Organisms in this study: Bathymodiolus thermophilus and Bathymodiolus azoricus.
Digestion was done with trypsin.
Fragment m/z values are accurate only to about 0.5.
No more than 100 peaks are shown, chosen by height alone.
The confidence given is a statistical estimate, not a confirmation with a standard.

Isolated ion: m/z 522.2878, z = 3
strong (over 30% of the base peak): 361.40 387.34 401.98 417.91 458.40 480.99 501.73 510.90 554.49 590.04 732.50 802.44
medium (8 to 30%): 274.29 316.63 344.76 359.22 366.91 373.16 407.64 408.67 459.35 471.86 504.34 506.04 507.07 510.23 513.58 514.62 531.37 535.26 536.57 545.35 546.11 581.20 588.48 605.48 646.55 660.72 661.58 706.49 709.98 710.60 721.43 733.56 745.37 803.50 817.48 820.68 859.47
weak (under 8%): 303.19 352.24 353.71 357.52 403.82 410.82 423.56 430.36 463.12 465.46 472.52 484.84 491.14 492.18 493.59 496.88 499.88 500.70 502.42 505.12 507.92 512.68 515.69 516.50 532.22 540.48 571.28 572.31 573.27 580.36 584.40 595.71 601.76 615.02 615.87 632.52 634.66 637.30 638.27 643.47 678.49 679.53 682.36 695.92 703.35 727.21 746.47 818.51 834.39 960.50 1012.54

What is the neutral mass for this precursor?
In daltons, 1563.842, from (m/z − 1.00728) × 3.

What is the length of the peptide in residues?
The peptide is 13 residues long.

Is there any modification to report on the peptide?
None.

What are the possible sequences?
KNEYPLNTFAIVR (very strong)

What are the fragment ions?
y2+ 274.29, b5++ 316.63, b6++ 373.16, y3+ 387.34, y7++ 410.82, b7++ 430.36, y4+ 458.40, y4+ isotope 459.35, b8-H2O++ 471.86, b8++ 480.99, b4+ 535.26, b9-H2O++ 545.35, b9++ 554.49, y10-H2O++ or y5-NH3+ 588.48, b10++ 590.04, y5+ 605.48, b11++ 646.55, b12++ 695.92, y6+ 706.49, b6+ 745.37, b6+ isotope 746.47, b7+ 859.47, b8+ 960.50

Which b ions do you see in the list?
b4, b5, b6, b7, b8, b9, b10, b11 and b12.

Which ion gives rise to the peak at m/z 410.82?
The identity of the m/z 410.82 peak is y7++: the last 7 residues (NTFAIVR), charge 2+.

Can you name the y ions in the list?
y2, y3, y4, y5, y6 and y7.

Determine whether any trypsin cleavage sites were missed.
Missed cleavage count: 1; located after K1.